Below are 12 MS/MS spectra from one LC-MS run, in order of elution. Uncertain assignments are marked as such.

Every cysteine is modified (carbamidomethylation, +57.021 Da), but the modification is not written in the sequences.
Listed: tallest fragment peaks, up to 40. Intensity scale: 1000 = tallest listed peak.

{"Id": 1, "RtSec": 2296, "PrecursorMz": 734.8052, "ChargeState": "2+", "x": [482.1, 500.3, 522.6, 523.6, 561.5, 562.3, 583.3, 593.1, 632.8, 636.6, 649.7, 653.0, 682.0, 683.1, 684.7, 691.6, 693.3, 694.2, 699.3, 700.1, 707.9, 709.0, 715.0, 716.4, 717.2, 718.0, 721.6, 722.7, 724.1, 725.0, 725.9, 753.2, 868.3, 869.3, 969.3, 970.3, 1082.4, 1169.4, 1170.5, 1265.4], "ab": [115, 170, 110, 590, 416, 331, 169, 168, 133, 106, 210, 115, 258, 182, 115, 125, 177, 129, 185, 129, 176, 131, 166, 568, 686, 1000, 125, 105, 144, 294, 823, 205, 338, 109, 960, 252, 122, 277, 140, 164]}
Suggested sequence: GLESLTDCCGGDGK (0.99)
Matched intensity: 45%
Precursor neutral mass: 1467.596 Da
Peak annotations: b(5)-H2O = 482.1 | b(5) = 500.3 | b(6)-H2O = 583.3 | y(6) = 593.1 | y(12)++ = 649.7 | b(7) = 716.4 | prec-H2O++ = 725.9 | y(7) = 753.2 | y(8) = 868.3 | y(8) 13C = 869.3 | y(9) = 969.3 | y(9) 13C = 970.3 | y(10) = 1082.4 | y(11) = 1169.4 | y(11) 13C = 1170.5 | b(12) = 1265.4

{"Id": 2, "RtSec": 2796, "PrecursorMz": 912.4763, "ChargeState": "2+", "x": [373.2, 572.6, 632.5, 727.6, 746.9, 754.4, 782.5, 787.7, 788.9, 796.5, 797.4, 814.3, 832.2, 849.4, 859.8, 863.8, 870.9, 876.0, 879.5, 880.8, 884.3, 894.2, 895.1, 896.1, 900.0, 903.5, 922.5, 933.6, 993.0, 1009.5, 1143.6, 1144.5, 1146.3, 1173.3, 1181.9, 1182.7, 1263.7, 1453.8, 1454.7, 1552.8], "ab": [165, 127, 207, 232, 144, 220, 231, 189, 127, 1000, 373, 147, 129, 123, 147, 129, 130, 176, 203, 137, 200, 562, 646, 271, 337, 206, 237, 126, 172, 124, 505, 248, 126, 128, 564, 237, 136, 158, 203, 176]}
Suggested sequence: VVLLESSSSPAPAGAADPR (0.60); else anything else (0.40)
Precursor neutral mass: 1822.938 Da
Peak annotations: y(8) = 754.4 | prec-H2O++ = 903.5 | y(10) = 922.5 | y(11) = 1009.5 | b(17) = 1552.8

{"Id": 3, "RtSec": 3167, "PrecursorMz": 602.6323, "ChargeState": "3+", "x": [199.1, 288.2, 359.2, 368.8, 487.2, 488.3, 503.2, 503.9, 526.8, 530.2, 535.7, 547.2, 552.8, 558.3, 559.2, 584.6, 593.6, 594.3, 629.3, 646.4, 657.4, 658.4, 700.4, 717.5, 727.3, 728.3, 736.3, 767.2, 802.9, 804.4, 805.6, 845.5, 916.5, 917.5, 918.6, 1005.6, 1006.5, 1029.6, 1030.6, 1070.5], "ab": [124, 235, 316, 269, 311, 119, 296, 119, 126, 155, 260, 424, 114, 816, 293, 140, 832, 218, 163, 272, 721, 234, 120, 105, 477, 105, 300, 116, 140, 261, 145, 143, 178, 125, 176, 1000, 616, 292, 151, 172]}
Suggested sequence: TSLAVHGADAFPFTSER (0.90)
Matched intensity: 11%
Precursor neutral mass: 1804.875 Da
Peak annotations: y(6)++ = 368.8 | b(11)++ or y(9)++ = 535.7 | b(12)++ = 584.6 | y(13)++ = 717.5 | y(6) = 736.3 | b(11) = 1070.5

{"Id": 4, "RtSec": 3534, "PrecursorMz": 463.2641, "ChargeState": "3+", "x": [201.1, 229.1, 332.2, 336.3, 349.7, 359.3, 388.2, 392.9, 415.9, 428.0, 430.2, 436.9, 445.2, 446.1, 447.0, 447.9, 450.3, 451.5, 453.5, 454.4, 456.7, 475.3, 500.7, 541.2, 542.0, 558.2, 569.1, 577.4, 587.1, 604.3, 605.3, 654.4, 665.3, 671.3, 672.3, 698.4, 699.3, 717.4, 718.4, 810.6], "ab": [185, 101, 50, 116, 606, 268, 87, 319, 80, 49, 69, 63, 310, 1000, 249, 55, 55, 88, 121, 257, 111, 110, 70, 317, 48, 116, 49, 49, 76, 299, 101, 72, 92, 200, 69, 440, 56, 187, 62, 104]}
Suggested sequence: TNVGSVLLESGLAK (0.90)
Matched intensity: 40%
Precursor neutral mass: 1386.770 Da
Peak annotations: y(2)-NH3 = 201.1 | b(7)++ = 336.3 | y(7)++ = 359.3 | y(4) = 388.2 | b(8)++ = 392.9 | y(8)++ = 415.9 | y(5) = 475.3 | b(10)++ = 500.7 | b(6)-NH3 = 541.2 | b(6)-NH3 13C = 542.0 | b(6) = 558.2 | y(6) = 604.3 | y(6) 13C = 605.3 | b(7)-NH3 = 654.4 | b(7) = 671.3 | b(7) 13C = 672.3 | y(7) = 717.4 | y(7) 13C = 718.4

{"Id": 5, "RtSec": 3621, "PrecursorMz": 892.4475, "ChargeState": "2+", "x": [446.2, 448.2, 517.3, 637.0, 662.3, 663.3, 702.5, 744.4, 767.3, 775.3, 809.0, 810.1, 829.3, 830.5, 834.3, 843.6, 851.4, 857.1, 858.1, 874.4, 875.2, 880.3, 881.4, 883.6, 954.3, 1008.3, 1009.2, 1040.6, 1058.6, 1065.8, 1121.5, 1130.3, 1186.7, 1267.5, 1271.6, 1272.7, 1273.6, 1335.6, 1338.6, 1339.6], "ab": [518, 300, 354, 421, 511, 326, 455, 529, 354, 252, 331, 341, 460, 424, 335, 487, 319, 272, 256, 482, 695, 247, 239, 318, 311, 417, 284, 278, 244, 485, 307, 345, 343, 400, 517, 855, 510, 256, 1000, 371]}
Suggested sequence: GYAFLSSSQVGGLAPDSK (0.90)
Matched intensity: 28%
Precursor neutral mass: 1782.880 Da
Peak annotations: y(4) = 446.2 | y(5) = 517.3 | y(8) = 744.4 | y(9) = 843.6 | prec-H2O++ = 883.6 | b(10) or y(11)-H2O = 1040.6 | y(11) = 1058.6 | b(13) = 1267.5 | b(14) = 1338.6 | b(14) 13C = 1339.6

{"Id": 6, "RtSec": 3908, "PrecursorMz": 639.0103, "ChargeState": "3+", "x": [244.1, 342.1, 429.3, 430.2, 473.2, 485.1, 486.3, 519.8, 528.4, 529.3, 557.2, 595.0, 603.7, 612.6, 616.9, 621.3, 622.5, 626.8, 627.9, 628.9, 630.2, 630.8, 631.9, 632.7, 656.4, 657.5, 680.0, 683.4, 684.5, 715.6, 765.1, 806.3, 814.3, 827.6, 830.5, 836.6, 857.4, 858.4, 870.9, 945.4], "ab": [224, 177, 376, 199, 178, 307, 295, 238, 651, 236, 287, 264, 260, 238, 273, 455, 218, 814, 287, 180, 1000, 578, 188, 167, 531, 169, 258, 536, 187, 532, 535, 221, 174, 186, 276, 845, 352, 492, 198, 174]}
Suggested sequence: SSLVVAVATEQFPENVPK (0.99)
Matched intensity: 49%
Precursor neutral mass: 1914.009 Da
Peak annotations: y(2) = 244.1 | b(5) = 486.3 | b(6) = 557.2 | y(10)++ = 595.0 | b(12)++ = 616.9 | y(11)++ = 630.2 | b(7) = 656.4 | b(7) 13C = 657.5 | y(12)++ = 680.0 | y(6) = 683.4 | y(6) 13C = 684.5 | y(13)++ = 715.6 | y(14)++ = 765.1 | y(15)++ = 814.3 | b(16)-H2O++ = 827.6 | y(7) = 830.5 | b(16)++ = 836.6 | y(16)++ = 870.9

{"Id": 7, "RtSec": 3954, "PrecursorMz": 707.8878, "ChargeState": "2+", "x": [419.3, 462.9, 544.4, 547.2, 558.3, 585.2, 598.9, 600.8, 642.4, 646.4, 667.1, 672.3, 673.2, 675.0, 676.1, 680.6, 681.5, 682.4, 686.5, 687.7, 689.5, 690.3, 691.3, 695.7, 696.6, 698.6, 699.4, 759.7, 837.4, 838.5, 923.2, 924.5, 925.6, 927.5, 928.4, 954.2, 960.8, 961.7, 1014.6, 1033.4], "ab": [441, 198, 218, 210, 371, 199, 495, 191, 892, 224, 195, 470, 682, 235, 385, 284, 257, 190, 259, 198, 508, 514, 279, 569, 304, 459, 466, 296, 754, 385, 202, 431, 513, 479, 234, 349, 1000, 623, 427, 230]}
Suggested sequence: DVSVSPAIVGAFPR (0.99)
Matched intensity: 17%
Precursor neutral mass: 1413.761 Da
Peak annotations: y(3) = 419.3 | y(5) = 547.2 | y(12)++ = 600.8 | y(6) = 646.4 | b(10) = 925.6 | y(9) = 927.5 | y(9) 13C = 928.4 | y(10) = 1014.6

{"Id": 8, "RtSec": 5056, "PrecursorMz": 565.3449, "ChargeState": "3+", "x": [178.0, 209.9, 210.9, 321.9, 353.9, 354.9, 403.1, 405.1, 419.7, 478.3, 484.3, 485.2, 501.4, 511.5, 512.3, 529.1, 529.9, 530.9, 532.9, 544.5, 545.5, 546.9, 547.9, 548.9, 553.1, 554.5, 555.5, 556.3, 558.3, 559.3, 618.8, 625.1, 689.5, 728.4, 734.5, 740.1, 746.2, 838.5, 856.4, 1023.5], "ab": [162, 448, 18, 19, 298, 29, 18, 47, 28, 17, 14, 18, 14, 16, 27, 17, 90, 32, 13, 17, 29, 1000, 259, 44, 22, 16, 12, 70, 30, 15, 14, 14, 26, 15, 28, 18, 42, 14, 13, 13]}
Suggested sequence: ILGLGDLGVQGIGIAIGK (0.90)
Matched intensity: 5%
Precursor neutral mass: 1693.013 Da
Peak annotations: b(11)++ = 512.3 | y(6) = 558.3 | b(15)++ = 689.5 | y(16)++ = 734.5 | b(16)++ = 746.2

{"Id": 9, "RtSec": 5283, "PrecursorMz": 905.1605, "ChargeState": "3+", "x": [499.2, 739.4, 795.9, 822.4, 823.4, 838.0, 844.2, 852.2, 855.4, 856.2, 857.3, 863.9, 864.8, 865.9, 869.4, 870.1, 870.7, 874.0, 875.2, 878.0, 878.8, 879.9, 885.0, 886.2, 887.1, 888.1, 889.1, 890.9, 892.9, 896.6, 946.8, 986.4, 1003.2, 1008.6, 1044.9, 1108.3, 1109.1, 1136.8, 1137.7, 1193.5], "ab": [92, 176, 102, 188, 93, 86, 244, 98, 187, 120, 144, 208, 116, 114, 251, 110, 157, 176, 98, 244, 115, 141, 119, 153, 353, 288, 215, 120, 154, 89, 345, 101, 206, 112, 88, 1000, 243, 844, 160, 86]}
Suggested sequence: AAADLGPLLDPSAAVSALAFHSIGPVPR (0.60); else anything else (0.40)
Precursor neutral mass: 2712.460 Da
Peak annotations: b(6) = 499.2 | y(22)+++ = 739.4 | b(9) = 822.4 | b(9) 13C = 823.4 | y(19)++ = 946.8 | y(20)++ = 1003.2 | y(22)++ = 1108.3 | y(23)++ = 1136.8 | y(11) or y(24)++ = 1193.5

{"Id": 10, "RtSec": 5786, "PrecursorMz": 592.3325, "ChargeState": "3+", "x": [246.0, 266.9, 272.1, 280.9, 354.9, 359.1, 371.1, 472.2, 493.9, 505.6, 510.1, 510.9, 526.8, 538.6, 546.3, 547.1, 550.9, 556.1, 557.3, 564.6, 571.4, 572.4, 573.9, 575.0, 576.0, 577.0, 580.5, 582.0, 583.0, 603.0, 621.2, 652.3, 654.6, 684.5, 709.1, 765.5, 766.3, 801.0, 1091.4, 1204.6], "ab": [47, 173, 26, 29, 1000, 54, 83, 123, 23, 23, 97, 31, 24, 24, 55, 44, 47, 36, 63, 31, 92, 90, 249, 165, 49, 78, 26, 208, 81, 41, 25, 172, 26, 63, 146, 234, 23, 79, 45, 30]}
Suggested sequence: WIGNSTFADVLVILAR (0.90)
Matched intensity: 30%
Precursor neutral mass: 1773.976 Da
Peak annotations: y(2) = 246.0 | a(2) = 272.1 | y(3) = 359.1 | y(4) = 472.2 | b(10)++ = 546.3 | y(5) = 571.4 | b(11)++ = 603.0 | b(12)++ = 652.3 | y(6) = 684.5 | b(13)++ = 709.1 | b(14)++ or y(7)-H2O = 765.5 | b(15)++ = 801.0 | b(10) = 1091.4 | b(11) = 1204.6

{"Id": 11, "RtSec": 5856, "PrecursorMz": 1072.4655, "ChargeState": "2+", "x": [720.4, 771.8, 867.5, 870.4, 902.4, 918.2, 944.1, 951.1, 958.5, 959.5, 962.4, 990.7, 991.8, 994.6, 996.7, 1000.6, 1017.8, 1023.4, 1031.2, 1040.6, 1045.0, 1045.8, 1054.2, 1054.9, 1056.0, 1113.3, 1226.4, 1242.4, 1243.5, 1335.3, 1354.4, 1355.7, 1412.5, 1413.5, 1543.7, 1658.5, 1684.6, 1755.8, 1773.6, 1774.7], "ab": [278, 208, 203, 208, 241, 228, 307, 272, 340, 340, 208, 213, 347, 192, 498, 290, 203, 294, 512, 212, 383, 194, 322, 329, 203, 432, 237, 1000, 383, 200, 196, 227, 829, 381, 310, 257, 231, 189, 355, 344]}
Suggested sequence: SGLIDDMGIEDMM[+15.9949]MEALEK (0.85); else SGLIDDMGIEDM[+15.9949]MMEALEK (0.10)
Positional isomers that this scan does not fully resolve.
Matched intensity: 54%
Precursor neutral mass: 2142.916 Da
Peak annotations under the best match: y(6) = 720.4 | y(7) = 867.5 | b(9) = 902.4 | y(16)++ = 944.1 | y(17)++ = 1000.6 | b(10) = 1031.2 | y(9) = 1113.3 | y(10) = 1242.4 | y(10) 13C = 1243.5 | y(11) = 1355.7 | y(12) = 1412.5 | y(12) 13C = 1413.5 | y(13) = 1543.7 | y(14) = 1658.5 | b(15) = 1684.6 | b(16) = 1755.8 | y(15) = 1773.6 | y(15) 13C = 1774.7

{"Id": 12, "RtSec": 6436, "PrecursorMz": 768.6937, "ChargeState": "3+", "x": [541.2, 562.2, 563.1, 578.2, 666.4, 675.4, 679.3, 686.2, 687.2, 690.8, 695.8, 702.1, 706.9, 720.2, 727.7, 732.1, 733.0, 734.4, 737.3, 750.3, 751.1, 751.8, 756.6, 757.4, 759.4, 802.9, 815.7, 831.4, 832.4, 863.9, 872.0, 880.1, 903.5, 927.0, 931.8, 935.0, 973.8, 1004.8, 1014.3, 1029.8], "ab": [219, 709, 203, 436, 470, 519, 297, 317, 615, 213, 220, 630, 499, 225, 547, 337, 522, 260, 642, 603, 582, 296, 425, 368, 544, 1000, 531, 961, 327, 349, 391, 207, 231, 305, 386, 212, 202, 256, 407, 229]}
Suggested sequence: DYADLTAYFAEAAAGVLNDADK (0.90)
Matched intensity: 42%
Precursor neutral mass: 2303.059 Da
Peak annotations: y(5) = 562.2 | y(5) 13C = 563.1 | b(5) = 578.2 | b(12)++ = 666.4 | y(6) = 675.4 | b(6) = 679.3 | b(13)++ = 702.1 | b(14)++ = 737.3 | b(7) = 750.3 | b(16)++ = 815.7 | y(8) = 831.4 | y(8) 13C = 832.4 | y(17)++ = 863.9 | b(17)++ = 872.0

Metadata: The enzyme used for digestion was trypsin. Tandem mass spectra were obtained by CID. Fragment m/z values are accurate only to about 0.5.